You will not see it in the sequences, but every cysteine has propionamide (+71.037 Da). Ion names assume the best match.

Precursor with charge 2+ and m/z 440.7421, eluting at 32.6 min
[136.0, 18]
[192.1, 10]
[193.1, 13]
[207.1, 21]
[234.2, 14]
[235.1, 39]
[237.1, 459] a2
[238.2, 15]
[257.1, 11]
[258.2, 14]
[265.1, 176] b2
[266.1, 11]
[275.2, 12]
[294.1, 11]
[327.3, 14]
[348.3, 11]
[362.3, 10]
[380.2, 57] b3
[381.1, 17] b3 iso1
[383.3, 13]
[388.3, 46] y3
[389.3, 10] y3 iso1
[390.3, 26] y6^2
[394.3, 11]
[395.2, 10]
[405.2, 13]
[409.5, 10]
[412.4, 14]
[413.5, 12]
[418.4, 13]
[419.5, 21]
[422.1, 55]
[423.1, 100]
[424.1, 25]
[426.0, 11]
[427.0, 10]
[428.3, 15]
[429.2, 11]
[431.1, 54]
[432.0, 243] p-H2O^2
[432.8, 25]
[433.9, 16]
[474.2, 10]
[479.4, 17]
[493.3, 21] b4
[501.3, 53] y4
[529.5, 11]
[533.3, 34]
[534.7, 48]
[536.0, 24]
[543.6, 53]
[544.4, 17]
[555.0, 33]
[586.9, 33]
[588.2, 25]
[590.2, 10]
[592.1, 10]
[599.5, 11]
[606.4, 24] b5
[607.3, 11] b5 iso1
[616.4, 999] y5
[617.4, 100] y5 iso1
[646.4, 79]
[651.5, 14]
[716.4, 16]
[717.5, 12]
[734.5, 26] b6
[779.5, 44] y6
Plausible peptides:
1. TYDLLQK | 0.99
Chemical formula: C40H65N9O13 | Calculated mass: 879.4702 Da | Precursor error: -0.6 ppm | Intensity explained: 67% | Cleavages seen: 6 of 6 | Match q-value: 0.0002 | Measured neutral mass: 879.470 Da | Residues whose order the peaks leave open: none

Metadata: The sample: run type: fraction series; organism: Methanosaeta and Candidatus Velamenicoccus archaeovorus (enrichment culture); material: cells; medium: methanogenic medium with limonene as carbon source; extract: 10 000 S pellet (10kS cells); fraction: gel slice 02. Protease used: trypsin. Spectra from LTQ Orbitrap Velos, fragmentation method CID. Fragment tolerance: 0.5 m/z.